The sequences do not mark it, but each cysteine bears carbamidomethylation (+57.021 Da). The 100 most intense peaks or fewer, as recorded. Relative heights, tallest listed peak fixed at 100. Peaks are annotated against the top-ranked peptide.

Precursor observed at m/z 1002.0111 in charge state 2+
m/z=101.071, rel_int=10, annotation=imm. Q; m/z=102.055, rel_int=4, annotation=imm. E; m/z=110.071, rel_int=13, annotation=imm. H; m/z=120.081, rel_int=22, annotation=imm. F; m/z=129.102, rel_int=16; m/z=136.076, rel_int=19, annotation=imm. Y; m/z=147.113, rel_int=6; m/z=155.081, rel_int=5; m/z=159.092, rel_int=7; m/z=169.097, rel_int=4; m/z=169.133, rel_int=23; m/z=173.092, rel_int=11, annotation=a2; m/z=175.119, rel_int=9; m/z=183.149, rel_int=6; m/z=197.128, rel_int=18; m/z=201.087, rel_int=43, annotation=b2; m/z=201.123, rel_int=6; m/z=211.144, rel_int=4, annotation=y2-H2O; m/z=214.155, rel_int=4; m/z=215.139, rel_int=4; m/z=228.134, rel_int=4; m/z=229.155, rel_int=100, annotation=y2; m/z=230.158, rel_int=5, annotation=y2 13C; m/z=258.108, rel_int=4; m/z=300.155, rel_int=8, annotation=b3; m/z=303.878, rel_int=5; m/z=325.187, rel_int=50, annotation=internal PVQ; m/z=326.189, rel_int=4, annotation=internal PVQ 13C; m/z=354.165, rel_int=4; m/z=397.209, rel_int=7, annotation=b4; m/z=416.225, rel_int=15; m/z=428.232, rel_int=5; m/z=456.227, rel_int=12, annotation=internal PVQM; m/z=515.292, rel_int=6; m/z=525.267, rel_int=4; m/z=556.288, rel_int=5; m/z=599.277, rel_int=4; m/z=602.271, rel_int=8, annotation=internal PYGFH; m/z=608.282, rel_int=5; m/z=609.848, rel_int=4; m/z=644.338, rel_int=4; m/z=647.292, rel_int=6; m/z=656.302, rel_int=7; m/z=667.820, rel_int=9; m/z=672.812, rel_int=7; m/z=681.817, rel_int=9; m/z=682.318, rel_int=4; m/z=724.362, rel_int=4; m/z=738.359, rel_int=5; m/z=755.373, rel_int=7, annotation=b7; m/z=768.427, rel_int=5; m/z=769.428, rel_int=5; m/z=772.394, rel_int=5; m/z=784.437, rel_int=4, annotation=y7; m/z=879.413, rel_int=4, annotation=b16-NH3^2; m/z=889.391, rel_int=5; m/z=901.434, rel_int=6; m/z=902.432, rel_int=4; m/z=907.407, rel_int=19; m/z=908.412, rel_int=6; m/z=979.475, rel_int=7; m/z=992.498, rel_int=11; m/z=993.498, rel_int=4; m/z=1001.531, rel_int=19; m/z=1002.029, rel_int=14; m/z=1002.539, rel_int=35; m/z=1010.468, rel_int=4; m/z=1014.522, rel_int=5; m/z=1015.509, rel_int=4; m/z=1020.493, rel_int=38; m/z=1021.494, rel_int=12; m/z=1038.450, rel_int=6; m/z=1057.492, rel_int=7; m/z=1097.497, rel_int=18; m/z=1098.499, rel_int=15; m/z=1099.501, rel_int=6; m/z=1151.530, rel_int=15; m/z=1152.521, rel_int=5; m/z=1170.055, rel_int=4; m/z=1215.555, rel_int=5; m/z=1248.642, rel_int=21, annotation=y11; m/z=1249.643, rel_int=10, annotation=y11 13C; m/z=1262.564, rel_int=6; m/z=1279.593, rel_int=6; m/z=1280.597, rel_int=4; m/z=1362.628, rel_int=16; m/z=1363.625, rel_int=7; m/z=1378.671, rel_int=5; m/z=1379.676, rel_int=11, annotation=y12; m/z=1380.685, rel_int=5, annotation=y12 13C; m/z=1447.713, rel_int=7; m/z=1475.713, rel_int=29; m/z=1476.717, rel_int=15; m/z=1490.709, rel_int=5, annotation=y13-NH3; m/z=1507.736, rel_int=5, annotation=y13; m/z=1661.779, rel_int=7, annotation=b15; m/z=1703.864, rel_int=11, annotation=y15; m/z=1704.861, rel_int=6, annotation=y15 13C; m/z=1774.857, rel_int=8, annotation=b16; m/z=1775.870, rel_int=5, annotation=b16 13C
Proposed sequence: AEVPVQMPYGFHGTFIPI, probability 99%
PTMs: none
Chemical formula: C96H139N21O24S
Monoisotopic mass: 2002.0023 Da
Precursor error: +2.7 ppm
Matched intensity: 41%
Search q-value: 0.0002
Protein: Carotenoid-cleaving dioxygenase, mitochondrial (BCO2, Q9BYV7)
Residues: 562-579
Stretches of unproven order: A1-E2, P8-F11, H12-F15, P17-I18

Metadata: The sample derives from Homo sapiens. Sample details: material: right atrium biopsy; clinical group: mitral valve regurgitation; fraction: 5. Peptides were generated by digestion with trypsin. Instrument: Q Exactive (fragmentation by HCD).